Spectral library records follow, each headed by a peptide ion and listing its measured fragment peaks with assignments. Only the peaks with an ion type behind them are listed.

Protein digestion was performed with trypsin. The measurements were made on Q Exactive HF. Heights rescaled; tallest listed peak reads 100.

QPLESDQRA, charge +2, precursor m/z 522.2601
208.107	41	b2-H2O+
209.092	35	b2-NH3+
374.216	100	y3+
576.269	27	y5+
705.317	23	y6+
818.396	30	y7+
Probability: 0.99

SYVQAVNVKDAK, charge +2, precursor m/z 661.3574
129.102	100	y1-H2O+
130.086	12	y1-NH3+
136.076	30	immonium Y
147.112	17	y1+
171.112	5	internal AV
186.123	8	internal VN-CO
200.140	7	y2-H2O+
201.122	7	y2-NH3+
214.118	11	internal VN
218.150	23	y2+
223.107	97	a2+
228.134	14	internal VQ
251.103	48	b2+
285.154	13	internal AVN
299.171	8	internal VQA
333.175	8	y3+
384.224	6	internal AVNV
461.269	15	y4+
560.336	8	y5+
657.353	5	y6-NH3+
674.377	16	y6+
773.450	10	y7+
844.493	21	y8+
955.515	14	y9-NH3+
972.536	10	y9+
1071.596	8	y10+
Probability: 0.99

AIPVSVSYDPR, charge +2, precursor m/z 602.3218
157.133	9	a2+
158.092	2	y1-NH3+
159.113	2	internal VS-CO
169.133	26	internal PV-CO
175.119	13	y1+
185.128	1	b2+
187.107	3	internal VS
197.128	10	internal PV
254.161	2	y2-H2O+
255.145	6	y2-NH3+
266.149	6	internal PVS-H2O
272.171	100	y2+
284.160	8	internal PVS
366.129	3	internal SYD
383.228	1	internal PVSV
637.295	3	y5+
736.363	2	y6+
823.393	13	y7+
922.460	3	y8+
1019.513	3	y9+
Probability: 0.99

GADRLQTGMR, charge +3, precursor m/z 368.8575
129.066	15	b2+
157.108	8	y1-H2O+
158.092	29	y1-NH3+
175.119	100	y1+
363.180	22	y3+
400.195	13	b4+
464.228	24	y4+
480.241	8	y8-NH3++
485.282	9	a5+
488.751	18	y8++
513.274	10	b5+
575.260	16	y5-NH3+
592.280	7	y5+
Probability: 0.99